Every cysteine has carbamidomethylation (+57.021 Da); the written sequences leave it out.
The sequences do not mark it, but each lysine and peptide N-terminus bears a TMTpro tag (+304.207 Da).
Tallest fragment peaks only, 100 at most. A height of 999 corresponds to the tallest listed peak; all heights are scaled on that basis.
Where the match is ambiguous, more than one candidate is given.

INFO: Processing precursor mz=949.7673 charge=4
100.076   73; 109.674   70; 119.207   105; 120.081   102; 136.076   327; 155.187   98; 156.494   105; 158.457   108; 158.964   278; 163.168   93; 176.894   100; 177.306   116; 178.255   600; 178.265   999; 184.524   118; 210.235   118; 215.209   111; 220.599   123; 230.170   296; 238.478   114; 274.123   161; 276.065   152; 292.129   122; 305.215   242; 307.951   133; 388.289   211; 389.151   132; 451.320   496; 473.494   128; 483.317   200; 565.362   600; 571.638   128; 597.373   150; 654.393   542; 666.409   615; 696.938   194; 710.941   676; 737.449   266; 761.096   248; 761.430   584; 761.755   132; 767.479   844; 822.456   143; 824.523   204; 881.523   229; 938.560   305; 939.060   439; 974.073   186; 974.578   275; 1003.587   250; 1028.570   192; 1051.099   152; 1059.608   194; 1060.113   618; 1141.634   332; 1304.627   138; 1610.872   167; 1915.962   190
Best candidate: DLKVENILLNDAGNYVLCDFGSATNK
Certainty: secure
Also possible: none in contention
Modified residues: only the fixed ones
Chemical formula: C149[13C]21H274N36[15N]6O52S
Calculated monoisotopic mass: 3795.0335 Da
Backbone bonds with an ion: 13 of 25
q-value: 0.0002
Protein's organism: Mus musculus
Measured neutral mass: 3795.040 Da
Residues the ladder does not order: D1-K3, V4-E5, L9-D11, G13-N14, Y15-D19, F20-S22
Annotated peaks: y1 +K at 451.320; y2 +N at 565.362; y3 +T at 666.409; y4 +A at 737.449; y7 +FGS at 1028.570; b3++ +DLK at 483.317; b5++ +VE at 597.373; b6++ +N at 654.393; b7++ +I at 710.941; b8++ +L at 767.479; b11++ +LND at 938.560; b12++ +A at 974.073; b14++ +GN at 1059.608; b14-NH3++ at 1051.099; internal FGS at 292.129; internal LCD at 389.151; immonium F at 120.081; immonium Y at 136.076; cleaved tag at 305.215; b11++ isotope at 939.060; b12++ isotope at 974.578

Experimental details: Organism: Mus musculus. The sample: material: heart. Digestion of the proteins employed trypsin. The instrument in this experiment was Orbitrap Fusion Lumos; ions were fragmented by HCD.